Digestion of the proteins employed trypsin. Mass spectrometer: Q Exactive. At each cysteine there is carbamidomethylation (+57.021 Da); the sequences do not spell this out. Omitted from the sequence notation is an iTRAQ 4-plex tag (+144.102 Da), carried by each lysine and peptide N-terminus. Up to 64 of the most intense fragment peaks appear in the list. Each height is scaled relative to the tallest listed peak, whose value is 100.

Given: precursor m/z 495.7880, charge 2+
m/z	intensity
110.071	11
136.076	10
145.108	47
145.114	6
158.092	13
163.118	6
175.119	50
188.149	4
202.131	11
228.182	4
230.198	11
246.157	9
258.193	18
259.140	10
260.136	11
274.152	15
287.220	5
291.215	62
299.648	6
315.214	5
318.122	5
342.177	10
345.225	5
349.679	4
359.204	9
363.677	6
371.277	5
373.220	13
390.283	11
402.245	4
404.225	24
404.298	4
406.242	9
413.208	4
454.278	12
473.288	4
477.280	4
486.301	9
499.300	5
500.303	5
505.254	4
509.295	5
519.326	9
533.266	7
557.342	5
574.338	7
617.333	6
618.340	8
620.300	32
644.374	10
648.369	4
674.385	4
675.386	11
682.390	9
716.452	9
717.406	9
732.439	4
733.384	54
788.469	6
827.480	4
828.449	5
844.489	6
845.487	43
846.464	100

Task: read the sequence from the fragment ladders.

The precursor ion (m/z 495.7880, charge 2+) has a neutral mass of 989.561 Da.

y ions: C-terminus first, starting mass water plus a proton (19.018):
y1 175.119: +156.101 = R
y 404.225: +229.106 = perhaps Q + T (order unknown)
y 533.266: +129.041 = E
y 620.300: +87.034 = S
y 733.384: +113.084 = L/I
The whole peptide (MH+) lies 257.18 above the last y ion, matching L/I with the terminal +144.10

b series, N-terminal residue first, counted from a proton (1.007):
b1 258.193: +257.186 = L/I with the terminal +144.10
b2 371.277: +113.084 = L/I
b 644.374: +273.097 = perhaps C(+57.02) + L/I, or S + W (order unknown)
From the last b ion to the whole peptide (MH+, less water): 328.18 = a gap (residues unknown)

The complement of y 404.225 lies 57.02 from b 644.374: G
The complement of y 175.119 lies 172.08 from b 644.374: perhaps A + T (order unknown)

From these steps alone: LLSEG<gap 172.08>R. Any L could be I.

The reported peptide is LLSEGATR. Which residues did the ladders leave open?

172.08: AT, 172.085 by calculation
Peptide mass: 989.563 Da (calculated).

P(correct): 0.98
Peak labels: [(145.11, "tag ion"), (158.09, "y1-17"), (175.12, "y1"), (230.20, "a1"), (258.19, "b1"), (259.14, "y2-17"), (371.28, "b2"), (404.23, "y4"), (533.27, "y5"), (620.30, "y6"), (644.37, "b5"), (733.38, "y7")]